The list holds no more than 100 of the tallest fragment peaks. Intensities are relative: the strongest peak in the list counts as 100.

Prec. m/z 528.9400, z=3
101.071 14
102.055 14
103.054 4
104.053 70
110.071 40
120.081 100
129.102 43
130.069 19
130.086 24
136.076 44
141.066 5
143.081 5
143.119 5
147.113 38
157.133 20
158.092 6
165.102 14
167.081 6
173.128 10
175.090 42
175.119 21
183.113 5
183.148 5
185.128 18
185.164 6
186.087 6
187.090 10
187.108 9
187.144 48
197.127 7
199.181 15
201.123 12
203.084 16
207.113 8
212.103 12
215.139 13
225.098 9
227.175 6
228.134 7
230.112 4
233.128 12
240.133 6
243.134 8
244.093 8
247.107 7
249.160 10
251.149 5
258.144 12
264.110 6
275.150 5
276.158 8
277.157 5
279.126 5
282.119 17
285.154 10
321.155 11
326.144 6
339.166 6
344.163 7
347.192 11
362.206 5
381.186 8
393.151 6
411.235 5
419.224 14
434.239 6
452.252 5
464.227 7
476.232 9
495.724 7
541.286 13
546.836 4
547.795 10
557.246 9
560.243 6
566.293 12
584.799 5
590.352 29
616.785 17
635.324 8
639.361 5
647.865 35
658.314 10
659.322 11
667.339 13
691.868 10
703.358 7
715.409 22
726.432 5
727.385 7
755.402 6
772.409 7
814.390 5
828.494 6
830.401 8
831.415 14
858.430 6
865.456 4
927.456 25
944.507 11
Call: MALTSHLQNIEAEK
Probability correct: 0.99
Formula: C67H113N19O23S; Calculated mass: 1583.7977 Da; Precursor error: +0.3 ppm; Bond coverage: 12 of 13; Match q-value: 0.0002; Protein's organism: Drosophila melanogaster; Observed mass: 1583.798 Da; Peptide ends: one end was not made by the enzyme; Stretches of unproven order: N9-I10
Peak assignments:
immonium Q: 101.071
immonium E: 102.055
immonium M: 104.053
immonium H: 110.071
y1-H2O: 129.102
y2-NH3 2+: 130.069
y1-NH3: 130.086
y1: 147.113
a2: 175.090
b2: 203.084
y4-NH3 2+: 230.112
y2-H2O: 258.144
y2: 276.158
b6 2+: 321.155
TSH internal: 326.144
y3: 347.192
y4: 476.232
y9 2+: 541.286
y10 2+: 584.799
y11 2+: 635.324
y12 2+: 691.868
y6: 703.358
y13 2+: 727.385
y7-NH3: 814.390
y7: 831.415
y8: 944.507

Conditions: Source organism: Drosophila melanogaster. Digested with trypsin. How were the spectra acquired? On Q Exactive, using HCD.